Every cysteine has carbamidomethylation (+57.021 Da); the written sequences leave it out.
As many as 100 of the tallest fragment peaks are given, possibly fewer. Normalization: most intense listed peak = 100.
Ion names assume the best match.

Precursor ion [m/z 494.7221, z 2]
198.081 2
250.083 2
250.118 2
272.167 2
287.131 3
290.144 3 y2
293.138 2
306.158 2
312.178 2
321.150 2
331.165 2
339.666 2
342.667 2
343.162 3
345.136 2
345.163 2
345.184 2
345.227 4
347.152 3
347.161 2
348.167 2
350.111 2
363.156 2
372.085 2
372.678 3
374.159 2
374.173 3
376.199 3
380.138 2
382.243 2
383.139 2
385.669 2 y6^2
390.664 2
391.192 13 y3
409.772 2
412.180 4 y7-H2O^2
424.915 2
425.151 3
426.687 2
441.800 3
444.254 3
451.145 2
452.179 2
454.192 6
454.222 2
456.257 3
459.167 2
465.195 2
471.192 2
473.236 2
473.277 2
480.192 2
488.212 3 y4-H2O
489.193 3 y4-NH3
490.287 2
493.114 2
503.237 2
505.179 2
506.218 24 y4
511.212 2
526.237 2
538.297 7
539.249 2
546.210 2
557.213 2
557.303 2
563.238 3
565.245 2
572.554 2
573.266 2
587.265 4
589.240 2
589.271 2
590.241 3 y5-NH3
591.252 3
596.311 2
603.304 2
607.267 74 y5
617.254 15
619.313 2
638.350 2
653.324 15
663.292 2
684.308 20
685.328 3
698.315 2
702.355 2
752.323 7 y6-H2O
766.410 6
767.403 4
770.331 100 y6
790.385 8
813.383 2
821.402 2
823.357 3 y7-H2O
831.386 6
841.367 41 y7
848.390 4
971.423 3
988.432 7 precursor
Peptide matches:
#1 FAYTDTDR	0.99
PTMs: none | Elemental formula: C43H61N11O16 | Error: -0.1 ppm | Explained intensity: 53% | Bonds covered: 6 of 7 | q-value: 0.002 | From protein: Vitamin B12 receptor (CCNA_01826, A0A0H3C7I0) | Position in protein: 297-304 | Protein's organism: Caulobacter vibrioides | Observed mass: 987.430 Da | Peptide ends: one end was not made by the enzyme

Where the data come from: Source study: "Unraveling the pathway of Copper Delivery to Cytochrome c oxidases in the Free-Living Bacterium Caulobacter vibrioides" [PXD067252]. The analysed material came from Caulobacter vibrioides NA1000. Sample conditions: strain: NA1000; material: whole cells. Digestion: trypsin. Spectrometer: timsTOF Pro.